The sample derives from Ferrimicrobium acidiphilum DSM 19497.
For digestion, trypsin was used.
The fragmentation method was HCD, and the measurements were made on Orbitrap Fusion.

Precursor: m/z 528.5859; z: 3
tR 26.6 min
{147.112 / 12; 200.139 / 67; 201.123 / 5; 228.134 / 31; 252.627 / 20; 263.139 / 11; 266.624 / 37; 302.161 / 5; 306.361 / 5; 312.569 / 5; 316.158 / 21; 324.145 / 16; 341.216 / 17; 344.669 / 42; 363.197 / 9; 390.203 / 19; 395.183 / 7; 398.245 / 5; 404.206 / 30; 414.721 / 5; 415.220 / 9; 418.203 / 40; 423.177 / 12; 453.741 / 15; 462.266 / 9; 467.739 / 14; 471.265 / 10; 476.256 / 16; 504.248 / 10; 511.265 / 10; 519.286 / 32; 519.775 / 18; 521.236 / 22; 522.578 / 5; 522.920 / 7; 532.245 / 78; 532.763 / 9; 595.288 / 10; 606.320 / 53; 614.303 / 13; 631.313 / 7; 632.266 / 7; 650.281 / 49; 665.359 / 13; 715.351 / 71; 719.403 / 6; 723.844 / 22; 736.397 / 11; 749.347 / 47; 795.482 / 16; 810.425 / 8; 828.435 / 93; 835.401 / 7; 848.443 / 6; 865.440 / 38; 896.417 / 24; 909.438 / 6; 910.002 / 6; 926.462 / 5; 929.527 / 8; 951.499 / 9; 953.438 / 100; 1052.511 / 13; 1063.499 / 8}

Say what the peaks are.
147.112 → y1
266.624 → b4^2
316.158 → b5^2
324.145 → b2
344.669 → b6^2
390.203 → y4
395.183 → b3
418.203 → b7^2
467.739 → b8^2
504.248 → a4
521.236 → y5
522.578 → p-H2O^3
532.245 → b4
595.288 → y11^2
631.313 → b5
632.266 → y6-H2O
650.281 → y6
723.844 → y13^2
749.347 → y7
835.401 → b7
896.417 → y8
953.438 → y9
1052.511 → y10
1063.499 → b9

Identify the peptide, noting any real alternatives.
HWAHVGFVEMGGEK (99%)

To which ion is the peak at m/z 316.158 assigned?
You are looking at b5^2 at m/z 316.158, which corresponds to the first 5 residues (HWAHV), charge 2+.

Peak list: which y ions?
y1, y4, y5, y6, y7, y8, y9, y10, y11 and y13.

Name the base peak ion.
Peak m/z 953.438 -> y9: the last 9 residues (GFVEMGGEK), charge 1+.